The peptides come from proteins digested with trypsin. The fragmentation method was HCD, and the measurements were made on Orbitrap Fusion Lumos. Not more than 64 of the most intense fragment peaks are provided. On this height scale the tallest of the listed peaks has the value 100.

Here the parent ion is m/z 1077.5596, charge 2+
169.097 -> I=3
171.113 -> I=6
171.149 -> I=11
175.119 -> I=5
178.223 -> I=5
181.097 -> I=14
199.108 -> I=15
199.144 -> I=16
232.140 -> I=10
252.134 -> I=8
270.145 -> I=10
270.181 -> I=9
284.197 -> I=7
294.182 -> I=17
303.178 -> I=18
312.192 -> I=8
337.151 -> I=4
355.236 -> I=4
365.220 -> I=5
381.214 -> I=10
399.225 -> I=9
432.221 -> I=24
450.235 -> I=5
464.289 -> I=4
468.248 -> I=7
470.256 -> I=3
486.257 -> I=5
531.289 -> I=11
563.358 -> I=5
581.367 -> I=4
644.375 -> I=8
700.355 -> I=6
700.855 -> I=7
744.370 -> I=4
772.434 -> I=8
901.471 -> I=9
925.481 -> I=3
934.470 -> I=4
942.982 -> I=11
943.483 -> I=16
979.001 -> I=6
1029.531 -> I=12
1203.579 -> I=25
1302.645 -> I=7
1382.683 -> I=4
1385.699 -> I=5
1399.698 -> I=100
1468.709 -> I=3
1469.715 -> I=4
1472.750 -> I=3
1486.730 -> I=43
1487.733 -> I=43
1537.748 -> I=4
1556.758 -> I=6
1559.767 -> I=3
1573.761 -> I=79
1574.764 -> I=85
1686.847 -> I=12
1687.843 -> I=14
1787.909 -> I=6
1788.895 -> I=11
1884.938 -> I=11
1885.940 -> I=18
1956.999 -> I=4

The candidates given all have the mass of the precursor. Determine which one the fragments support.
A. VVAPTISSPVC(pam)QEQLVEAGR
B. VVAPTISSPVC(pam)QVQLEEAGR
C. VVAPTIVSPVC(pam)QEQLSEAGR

Answer: A
Match counts for b and y ions: 22 for A, 19 for B and 12 for C.

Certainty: 90%
Annotated peaks:
175.12	y1
232.14	y2
303.18	y3
432.22	y4
531.29	y5
644.38	y6
772.43	y7
901.47	y8
1029.53	y9
1203.58	y10
1302.65	y11
1399.70	y12
700.36	y12²⁺
1486.73	y13
1573.76	y14
1686.85	y15
1787.91	y16
1884.94	y17
942.98	y17²⁺
199.14	b2
270.18	b3
581.37	b6
1468.71	y13-H2O
1469.72	y13-NH3
934.47	y17-NH3²⁺
563.36	b6-H2O
171.15	a2
169.10	AP internal
171.11	VA internal
181.10	PT-H2O internal
199.11	PT internal
252.13	APT-H2O internal
270.15	APT internal
294.18	PTI-H2O internal
312.19	PTI internal
399.23	PTIS internal
486.26	PTISS internal
700.86	y12²⁺ isotope
943.48	y17²⁺ isotope
1487.73	y13 isotope
1574.76	y14 isotope
1687.84	y15 isotope
1885.94	y17 isotope